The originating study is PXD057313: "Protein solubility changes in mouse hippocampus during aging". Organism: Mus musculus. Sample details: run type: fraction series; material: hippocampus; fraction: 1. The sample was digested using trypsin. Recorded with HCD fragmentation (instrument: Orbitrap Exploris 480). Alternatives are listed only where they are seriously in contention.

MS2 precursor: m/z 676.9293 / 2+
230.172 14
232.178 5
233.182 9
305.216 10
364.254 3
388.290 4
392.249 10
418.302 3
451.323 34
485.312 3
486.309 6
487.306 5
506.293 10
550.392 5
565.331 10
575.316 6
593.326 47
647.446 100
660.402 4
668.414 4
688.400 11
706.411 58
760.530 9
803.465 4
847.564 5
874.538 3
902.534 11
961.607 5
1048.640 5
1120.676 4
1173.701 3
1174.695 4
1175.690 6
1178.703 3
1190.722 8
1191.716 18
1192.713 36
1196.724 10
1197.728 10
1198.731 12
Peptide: (tmtpro)-SNSLPVK(tmtpro) - very high
PTMs: a TMTpro tag on the N-terminus and a TMTpro tag on K7
Chemical formula: C48[13C]14H107N11[15N]4O17
Calculated mass: 1351.8320 Da
Precursor error: +8.9 ppm
Explained intensity: 67%
Cleavages seen: 6 of 6
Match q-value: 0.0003
Species: Mus musculus
Neutral mass: 1351.844 Da
Fragment ions: 305.22 [cleaved tag], 364.25 [a1], 392.25 [b1], 451.32 [y1], 506.29 [b2], 550.39 [y2], 565.33 [a3], 575.32 [b3-H2O], 593.33 [b3], 647.45 [y3], 668.41 [precursor-NH3²⁺], 688.40 [b4-H2O], 706.41 [b4], 760.53 [y4], 803.47 [b5], 847.56 [y5], 874.54 [a6], 902.53 [b6], 961.61 [y6]